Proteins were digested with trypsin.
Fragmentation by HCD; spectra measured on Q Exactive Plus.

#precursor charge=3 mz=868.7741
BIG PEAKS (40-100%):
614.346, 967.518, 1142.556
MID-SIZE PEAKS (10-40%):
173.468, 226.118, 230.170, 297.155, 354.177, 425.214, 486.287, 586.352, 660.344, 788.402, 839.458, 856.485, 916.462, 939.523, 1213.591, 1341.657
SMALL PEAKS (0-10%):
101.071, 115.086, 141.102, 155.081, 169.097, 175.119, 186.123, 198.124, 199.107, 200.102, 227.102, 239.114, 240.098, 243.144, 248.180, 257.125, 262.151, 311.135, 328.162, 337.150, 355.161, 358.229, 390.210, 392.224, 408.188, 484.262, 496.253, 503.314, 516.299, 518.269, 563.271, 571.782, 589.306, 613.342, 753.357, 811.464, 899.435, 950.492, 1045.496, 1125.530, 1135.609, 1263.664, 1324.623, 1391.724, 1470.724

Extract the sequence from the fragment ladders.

The precursor appears at m/z 868.7741 with charge 3+; its neutral mass is 2603.300 Da.

The y ions, taken from the C-terminus, build up from water plus a proton (19.018):
y1 175.119: +156.101 = R
y2 262.151: +87.032 = S
y3 390.210: +128.059 = Q
y4 518.269: +128.059 = Q
y5 589.306: +71.037 = A
y6 660.344: +71.038 = A
y7 788.402: +128.058 = Q
y8 916.462: +128.060 = Q
y9 1045.496: +129.034 = E
y10 1142.556: +97.060 = P
y11 1213.591: +71.035 = A
y12 1341.657: +128.066 = Q
Last y -> MH+ (whole peptide): 1262.65 = an unassigned stretch

Starting from a proton (1.007), the b series reads from the N-terminus:
b1 358.229: +357.222 = Q with the terminal +229.16
b2 486.287: +128.058 = Q
b3 614.346: +128.059 = Q
b5 839.458: +225.112 = a gap (could be P + Q, in either order)
b6 967.518: +128.060 = Q
b8 1135.609: +168.091 = a gap (could be A + P, in either order)
b9 1263.664: +128.055 = Q
b10 1391.724: +128.060 = Q

From these steps alone: (tmt)-QQQ[gap 225.112]Q[gap 168.091]QQAPEQQAAQQSR.

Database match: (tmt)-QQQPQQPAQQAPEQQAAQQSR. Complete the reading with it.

PQ accounts for the 225.112 gap (calc. 225.111).
PA accounts for the 168.091 gap (calc. 168.090).
Whole peptide: calculated 2603.300 Da, measured 2603.300.

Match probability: 99%
Peak annotations: y1 175.119, y2 262.151, y3 390.210, y4 518.269, y5 589.306, y6 660.344, y7 788.402, y8 916.462, y9 1045.496, y10 1142.556, y10++ 571.782, y11 1213.591, y12 1341.657, b1 358.229, b2 486.287, b3 614.346, b5 839.458, b6 967.518, b8 1135.609, b9 1263.664, b10 1391.724, y8-NH3 899.435, y10-NH3 1125.530, y10-NH3++ 563.271, y12-NH3 1324.623, b6-NH3 950.492, a3 586.352, a5 811.464, a6 939.523, int(PA-CO) 141.102, int(PA) 169.097, int(QP-CO) 198.124, int(PE-CO) 199.107, int(AQ) 200.102, int(QP) 226.118, int(PE) 227.102, int(QQ) 257.125, int(QPA) 297.155, int(AQQ) 328.162, int(PEQ-H2O) 337.150, int(QQP) 354.177, int(PEQ) 355.161, int(QQPA) 425.214, int(PAQQA) 496.253, Q immonium 101.071, tag ion 230.170